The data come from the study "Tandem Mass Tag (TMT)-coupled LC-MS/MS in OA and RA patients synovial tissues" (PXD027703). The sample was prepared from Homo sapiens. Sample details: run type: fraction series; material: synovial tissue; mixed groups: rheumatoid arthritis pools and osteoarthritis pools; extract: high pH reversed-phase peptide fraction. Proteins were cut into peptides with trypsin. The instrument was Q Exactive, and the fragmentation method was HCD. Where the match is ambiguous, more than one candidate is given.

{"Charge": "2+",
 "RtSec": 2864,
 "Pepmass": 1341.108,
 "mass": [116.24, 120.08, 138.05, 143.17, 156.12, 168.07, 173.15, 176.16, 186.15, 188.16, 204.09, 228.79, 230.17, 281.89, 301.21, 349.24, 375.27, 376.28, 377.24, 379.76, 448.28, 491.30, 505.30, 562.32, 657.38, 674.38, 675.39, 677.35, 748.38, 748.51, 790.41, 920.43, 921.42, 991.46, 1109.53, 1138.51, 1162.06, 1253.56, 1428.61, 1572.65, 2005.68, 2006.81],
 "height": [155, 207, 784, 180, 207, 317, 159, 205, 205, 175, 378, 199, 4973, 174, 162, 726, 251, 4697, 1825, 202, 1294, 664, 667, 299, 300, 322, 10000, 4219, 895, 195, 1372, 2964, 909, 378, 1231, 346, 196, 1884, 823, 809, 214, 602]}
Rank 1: [+229.1629]-FAGGDAGDAFDGFDFGDDPSDK[+229.1629] (confidence 99%)
Calculated mass: 2680.1971 Da
Intensity explained: 84%
Bond coverage: 14 of 21
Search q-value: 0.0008
Source protein: Fibrinogen gamma chain (FGG, P02679)
Location: 307-328
Organism: Homo sapiens
Peptide ends: one end was not made by the enzyme
Identified fragments: 675.39 = y4, 230.17 = cleaved tag, 376.28 = y1, 677.35 = b5, 920.43 = b8, 1253.56 = b11, 377.24 = b1, 790.41 = y5, 448.28 = b2, 1109.53 = y8, 748.38 = b6, 349.24 = a1, 505.30 = b3, 491.30 = y2, 2006.81 = b18, 991.46 = b9, 657.38 = y4-18, 562.32 = b4, 120.08 = imm. F